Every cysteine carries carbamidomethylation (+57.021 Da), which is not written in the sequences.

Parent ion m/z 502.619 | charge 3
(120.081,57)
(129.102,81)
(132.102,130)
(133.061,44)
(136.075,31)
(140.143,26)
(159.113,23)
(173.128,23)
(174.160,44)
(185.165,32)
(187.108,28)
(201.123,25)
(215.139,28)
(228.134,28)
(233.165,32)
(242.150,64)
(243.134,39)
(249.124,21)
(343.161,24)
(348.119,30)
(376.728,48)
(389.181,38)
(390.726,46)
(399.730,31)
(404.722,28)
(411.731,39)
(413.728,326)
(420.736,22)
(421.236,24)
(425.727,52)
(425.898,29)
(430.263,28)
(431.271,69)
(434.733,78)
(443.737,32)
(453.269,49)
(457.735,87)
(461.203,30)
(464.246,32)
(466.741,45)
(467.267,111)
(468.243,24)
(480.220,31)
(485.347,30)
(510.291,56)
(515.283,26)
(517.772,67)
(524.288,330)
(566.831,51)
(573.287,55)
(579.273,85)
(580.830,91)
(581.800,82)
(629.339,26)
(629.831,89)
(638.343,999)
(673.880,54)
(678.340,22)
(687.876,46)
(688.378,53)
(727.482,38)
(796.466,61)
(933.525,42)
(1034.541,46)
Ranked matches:
1. IQVRLGEHNIDVL (0.99)
Monoisotopic mass: 1504.8362 Da
Intensity explained: 48%
Backbone bonds with an ion: 7 of 12
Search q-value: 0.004
Taxon: Sus scrofa
Observed mass: 1504.835 Da
Assigned peaks:
mz,ion
132.102,y1
228.134,internal QV
242.150,b2
343.161,internal NID
467.267,b8++
480.220,internal HNID
515.283,b9-H2O++
524.288,b9++
580.830,b10++
629.339,b11-H2O++
629.831,b11-NH3++
638.343,b11++
687.876,b12++
688.378,b12++ isotope
796.466,b7
933.525,b8

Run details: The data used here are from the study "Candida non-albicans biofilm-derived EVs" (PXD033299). The sample derives from Lodderomyces parapsilosis CDC317. EVs isolated by ultrafiltration and ultracentrifugation, lysed in SDS, TCA-precipitated, SP3 bead digestion with Trypsin/Lys-C after DTT/iodoacetamide; nanoLC C18 (UltiMate 3000) with Q Exactive, data-dependent top-8. Experimental condition: strain: CDC 317 (ATCC MYA-4646); material: biofilm-derived extracellular vesicles; medium: RPMI 1640; time: 48 h biofilm; setting: biofilm in roller bottles, 37 °C. Proteins were cut into peptides with trypsin. Source instrument: Q Exactive.